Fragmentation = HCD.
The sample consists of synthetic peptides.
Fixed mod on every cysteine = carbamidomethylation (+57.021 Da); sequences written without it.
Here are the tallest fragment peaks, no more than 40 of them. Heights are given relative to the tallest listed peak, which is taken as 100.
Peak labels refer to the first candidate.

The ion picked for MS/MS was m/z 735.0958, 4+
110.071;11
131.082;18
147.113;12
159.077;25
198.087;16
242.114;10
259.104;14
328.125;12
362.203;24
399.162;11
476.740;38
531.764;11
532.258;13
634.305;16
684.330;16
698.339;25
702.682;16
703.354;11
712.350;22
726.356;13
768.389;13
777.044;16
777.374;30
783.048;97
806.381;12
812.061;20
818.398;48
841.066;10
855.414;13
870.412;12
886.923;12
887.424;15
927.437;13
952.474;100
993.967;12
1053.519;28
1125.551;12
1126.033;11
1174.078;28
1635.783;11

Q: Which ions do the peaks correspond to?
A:
952.474 y8
783.048 y21+++
818.398 y14++
476.740 y8++
1174.078 y21++
1053.519 y18++
159.077 b2
362.203 y3
812.061 y22+++
131.082 a2
198.087 b3-H2O
702.682 y18+++
887.424 y15++ iso1
259.104 internal SGGG
768.389 y6
855.414 y7
532.258 y9-NH3++
726.356 y12++
886.923 y15++
1125.551 y20++
147.113 y1
399.162 b6-H2O
531.764 y9-H2O++
110.071 immonium H
1635.783 y14
242.114 internal SPG
841.066 y23+++

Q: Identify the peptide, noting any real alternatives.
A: ASGGGSSSPGSPVHHPSLEEQPSYKDSQK [confident]

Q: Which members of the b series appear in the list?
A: b2.